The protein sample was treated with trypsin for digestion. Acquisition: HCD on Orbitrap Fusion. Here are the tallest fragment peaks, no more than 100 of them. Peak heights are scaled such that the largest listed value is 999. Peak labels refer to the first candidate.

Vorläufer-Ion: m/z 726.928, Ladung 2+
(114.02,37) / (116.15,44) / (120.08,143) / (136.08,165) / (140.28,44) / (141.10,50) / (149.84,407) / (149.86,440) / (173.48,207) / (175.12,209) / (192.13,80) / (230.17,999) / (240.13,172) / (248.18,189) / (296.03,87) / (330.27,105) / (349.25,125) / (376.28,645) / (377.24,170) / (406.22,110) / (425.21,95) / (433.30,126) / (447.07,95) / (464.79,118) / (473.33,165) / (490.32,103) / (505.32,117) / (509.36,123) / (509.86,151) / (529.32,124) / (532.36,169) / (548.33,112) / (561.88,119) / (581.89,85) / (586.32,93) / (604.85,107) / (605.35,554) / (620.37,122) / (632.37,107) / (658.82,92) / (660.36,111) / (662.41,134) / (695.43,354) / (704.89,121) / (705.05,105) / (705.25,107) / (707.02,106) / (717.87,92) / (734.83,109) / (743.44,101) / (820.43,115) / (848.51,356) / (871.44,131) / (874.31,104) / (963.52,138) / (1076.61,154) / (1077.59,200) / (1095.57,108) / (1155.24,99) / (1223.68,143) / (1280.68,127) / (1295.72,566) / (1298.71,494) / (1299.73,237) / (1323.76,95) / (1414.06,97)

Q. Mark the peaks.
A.
376.28,y1 +K[TMT6plex]
532.36,y3 +GV
848.51,y6 +SQT
963.52,y7 +D
1076.61,y8 +L
377.24,b1 +[TMT6plex]-F
490.32,b2 +L
605.35,b3 +D
820.43,b5 +SQ
1077.59,b8 +TGV
349.25,a1
120.08,imm(F)
230.17,intact tag

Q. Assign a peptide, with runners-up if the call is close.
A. [TMT6plex]-FLDSQTGVK[TMT6plex] [99%]

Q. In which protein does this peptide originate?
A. NADH:ubiquinone reductase (non-electrogenic) (CHLRE_19g750547v5, A0A2K3CNE3), residues 462 to 470.

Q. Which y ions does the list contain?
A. y1, y3, y6, y7 and y8.